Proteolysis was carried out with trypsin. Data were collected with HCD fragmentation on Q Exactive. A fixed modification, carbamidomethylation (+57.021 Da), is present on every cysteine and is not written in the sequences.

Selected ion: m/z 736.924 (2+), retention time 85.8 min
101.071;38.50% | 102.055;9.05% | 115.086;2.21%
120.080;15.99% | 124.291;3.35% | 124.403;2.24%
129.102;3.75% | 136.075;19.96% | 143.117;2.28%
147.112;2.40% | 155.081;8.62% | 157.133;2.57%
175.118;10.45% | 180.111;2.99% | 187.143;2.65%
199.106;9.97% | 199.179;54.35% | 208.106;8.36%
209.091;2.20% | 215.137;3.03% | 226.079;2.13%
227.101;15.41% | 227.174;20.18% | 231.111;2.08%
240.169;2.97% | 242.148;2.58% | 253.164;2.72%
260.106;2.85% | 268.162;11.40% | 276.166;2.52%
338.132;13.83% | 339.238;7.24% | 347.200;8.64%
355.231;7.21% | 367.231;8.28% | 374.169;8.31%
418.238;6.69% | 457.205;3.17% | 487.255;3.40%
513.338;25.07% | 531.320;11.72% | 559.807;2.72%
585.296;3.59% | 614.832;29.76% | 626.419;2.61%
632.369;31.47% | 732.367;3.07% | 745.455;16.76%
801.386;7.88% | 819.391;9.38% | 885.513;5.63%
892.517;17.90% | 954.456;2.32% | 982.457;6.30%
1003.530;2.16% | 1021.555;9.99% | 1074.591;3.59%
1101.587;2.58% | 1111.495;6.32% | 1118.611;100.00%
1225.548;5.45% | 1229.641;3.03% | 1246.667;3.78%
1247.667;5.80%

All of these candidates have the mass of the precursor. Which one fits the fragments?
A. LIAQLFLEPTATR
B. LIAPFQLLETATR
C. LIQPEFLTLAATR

Select C (LIQPEFLTLAATR). Matched b and y ions per candidate: 5 for A, 5 for B and 14 for C.

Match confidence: 99%
Peak identities:
y10	1118.61
a2	199.18
imm(Q)	101.07
y6	632.37
y11-H2O^2	614.83
b2	227.17
y8	892.52
y7	745.46
imm(F)	120.08
internal-PE	227.10
y5	531.32
y1	175.12
y9	1021.56
internal-PE-CO	199.11
imm(E)	102.06
y3	347.20
internal-PEF	374.17
b3	355.23
y4	418.24
y11+i	1247.67
y11	1246.67
internal-LT	215.14
y11-NH3	1229.64
y10^2	559.81
internal-LT-CO	187.14
y10-NH3	1101.59
internal-IQ	242.15
y2	276.17
internal-PE-H2O	209.09